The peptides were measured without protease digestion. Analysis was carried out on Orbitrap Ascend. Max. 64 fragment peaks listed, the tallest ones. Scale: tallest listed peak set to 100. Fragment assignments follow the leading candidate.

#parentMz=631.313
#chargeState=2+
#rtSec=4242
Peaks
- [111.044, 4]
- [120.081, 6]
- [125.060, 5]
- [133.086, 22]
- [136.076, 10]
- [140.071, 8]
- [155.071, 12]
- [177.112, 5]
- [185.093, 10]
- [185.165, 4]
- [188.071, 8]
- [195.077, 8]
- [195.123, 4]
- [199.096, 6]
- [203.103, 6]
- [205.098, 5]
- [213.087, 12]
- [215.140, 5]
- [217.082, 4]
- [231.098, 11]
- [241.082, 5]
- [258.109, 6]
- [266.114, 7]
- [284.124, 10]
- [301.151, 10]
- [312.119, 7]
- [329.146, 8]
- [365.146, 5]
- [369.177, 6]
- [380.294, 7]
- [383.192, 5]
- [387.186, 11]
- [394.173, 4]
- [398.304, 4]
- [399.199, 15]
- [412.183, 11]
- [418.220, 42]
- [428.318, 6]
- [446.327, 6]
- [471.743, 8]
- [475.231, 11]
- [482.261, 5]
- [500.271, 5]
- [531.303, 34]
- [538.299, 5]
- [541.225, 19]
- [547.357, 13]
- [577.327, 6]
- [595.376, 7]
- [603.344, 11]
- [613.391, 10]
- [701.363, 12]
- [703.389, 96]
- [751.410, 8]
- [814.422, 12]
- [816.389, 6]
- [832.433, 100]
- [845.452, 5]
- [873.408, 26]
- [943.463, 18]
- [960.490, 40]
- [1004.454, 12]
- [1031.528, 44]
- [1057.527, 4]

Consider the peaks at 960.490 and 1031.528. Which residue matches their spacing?
The peaks are 71.038 apart, matching alanine (A) with residue mass 71.037.

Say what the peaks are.
  205.098 y1 +W
  418.220 y3 +GR
  531.303 y4 +L
  703.389 y6 +AT
  832.433 y7 +E
  960.490 y8 +Q
  1031.528 y9 +A
  231.098 b2 +ET
  1057.527 b10
  814.422 y7-H2O
  943.463 y8-NH3
  471.743 y8-H2O^2+
  213.087 b2-H2O
  284.124 b3-H2O
  412.183 b4-H2O
  541.225 b5-H2O
  203.103 a2
  215.140 int(TL)
  258.109 int(QE)
  301.151 int(TAQ)
  329.146 int(AQE)

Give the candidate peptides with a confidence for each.
ETAQEATLGRW
Estimated probability: 0.99

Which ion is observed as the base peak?
You are looking at y7 at m/z 832.433, which corresponds to the last 7 residues (EATLGRW), charge 1+.

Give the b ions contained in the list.
b2 and b10.

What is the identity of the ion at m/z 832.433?
The annotation at m/z 832.433 is y7, which stands for the last 7 residues (EATLGRW), charge 1+.

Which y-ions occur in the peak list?
y1, y3, y4, y6, y7, y8 and y9.